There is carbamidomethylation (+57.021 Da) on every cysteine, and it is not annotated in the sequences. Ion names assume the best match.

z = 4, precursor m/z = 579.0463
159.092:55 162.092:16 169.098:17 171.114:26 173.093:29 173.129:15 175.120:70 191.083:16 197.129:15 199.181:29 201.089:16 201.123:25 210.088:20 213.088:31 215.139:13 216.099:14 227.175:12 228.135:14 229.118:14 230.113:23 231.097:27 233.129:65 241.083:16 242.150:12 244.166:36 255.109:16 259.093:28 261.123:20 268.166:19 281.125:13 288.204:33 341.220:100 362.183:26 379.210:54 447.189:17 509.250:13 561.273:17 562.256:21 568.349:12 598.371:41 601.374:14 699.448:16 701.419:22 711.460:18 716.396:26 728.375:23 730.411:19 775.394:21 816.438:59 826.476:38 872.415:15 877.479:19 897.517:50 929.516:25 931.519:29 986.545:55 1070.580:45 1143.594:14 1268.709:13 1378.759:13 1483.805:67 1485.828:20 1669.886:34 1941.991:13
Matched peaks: 159.092 (immonium W), 171.114 (y3^2+), 216.099 (int. GSA), 228.135 (int. LGG), 231.097 (a2), 241.083 (b2-H2O), 244.166 (y2), 259.093 (b2), 268.166 (int. GLP), 341.220 (y3), 568.349 (y6), 1070.580 (y10), 1268.709 (y12), 1378.759 (y13-H2O), 1483.805 (y14), 1669.886 (y15), 1941.991 (y19)
Putative peptide: EELGGSAWSQVVHDHLGGLPPK [0.90]
Modifications: none
Molecular formula: C103H157N29O32
Mass error: +0.5 ppm
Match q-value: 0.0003
From protein: Phosphoribosylformylglycinamidine synthase subunit PurL (purL, A0ABY3Z3V4)
Protein positions: 598-619
Species: Streptomyces rimosus
Neutral mass: 2312.156 Da
Residues whose order the peaks leave open: G4-A7, S9-Q10, H13-L16, G17-L19, P21-K22

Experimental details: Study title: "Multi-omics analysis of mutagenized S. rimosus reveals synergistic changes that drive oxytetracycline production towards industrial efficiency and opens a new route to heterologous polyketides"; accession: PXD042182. The specimen is from Streptomyces rimosus subsp. rimosus. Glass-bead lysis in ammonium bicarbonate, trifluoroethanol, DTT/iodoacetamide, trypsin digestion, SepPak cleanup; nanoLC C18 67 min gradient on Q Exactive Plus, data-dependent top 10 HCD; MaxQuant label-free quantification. Recorded for this sample: material: cells. Proteolysis: trypsin. Fragment m/z values are singly charged equivalents where a charge could be assigned, and as recorded otherwise.